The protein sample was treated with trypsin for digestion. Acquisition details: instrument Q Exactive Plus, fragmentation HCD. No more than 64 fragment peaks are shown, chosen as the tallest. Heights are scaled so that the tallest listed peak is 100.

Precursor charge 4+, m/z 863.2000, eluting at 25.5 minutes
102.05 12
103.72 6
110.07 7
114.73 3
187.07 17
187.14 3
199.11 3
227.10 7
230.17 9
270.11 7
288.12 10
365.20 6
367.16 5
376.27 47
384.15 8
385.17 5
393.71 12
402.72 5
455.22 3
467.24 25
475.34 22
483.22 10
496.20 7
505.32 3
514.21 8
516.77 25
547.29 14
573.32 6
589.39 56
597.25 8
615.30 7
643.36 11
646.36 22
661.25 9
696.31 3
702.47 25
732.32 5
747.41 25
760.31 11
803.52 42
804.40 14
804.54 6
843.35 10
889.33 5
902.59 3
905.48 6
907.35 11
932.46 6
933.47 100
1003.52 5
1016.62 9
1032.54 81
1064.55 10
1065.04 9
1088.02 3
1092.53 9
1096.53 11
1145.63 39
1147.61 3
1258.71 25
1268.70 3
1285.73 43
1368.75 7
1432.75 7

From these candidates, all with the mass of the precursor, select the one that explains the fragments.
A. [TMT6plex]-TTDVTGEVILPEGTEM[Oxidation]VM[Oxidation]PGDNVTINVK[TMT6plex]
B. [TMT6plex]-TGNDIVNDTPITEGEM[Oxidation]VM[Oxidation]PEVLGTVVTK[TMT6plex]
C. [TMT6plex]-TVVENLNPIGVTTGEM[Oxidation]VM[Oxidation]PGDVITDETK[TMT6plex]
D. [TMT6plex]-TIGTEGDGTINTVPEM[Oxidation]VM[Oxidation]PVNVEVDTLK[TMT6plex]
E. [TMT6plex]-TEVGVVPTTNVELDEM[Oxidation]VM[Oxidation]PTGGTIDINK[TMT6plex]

A.

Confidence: 0.99
Labelled peaks: y1 = 376.27, y2 = 475.34, y3 = 589.39, y4 = 702.47, y5 = 803.52, y6 = 902.59, y7 = 1016.62, y10 = 1285.73, y10++ = 643.36, y11 = 1432.75, y18++ = 1096.53, b3 = 547.29, b4 = 646.36, b5 = 747.41, b7 = 933.47, b8 = 1032.54, b9 = 1145.63, b10 = 1258.71, y10-NH3 = 1268.70, y18-NH3++ = 1088.02, a7 = 905.48, int GE = 187.07, int PE-CO = 199.11, int PE = 227.10, int PGD = 270.11, int TGE = 288.12, int PGDN = 384.15, int PEGT = 385.17, int PGDNV = 483.22, int PEGTE = 514.21, int PEGTEM[Oxidation] = 661.25, Imm-E = 102.05, intact tag = 230.17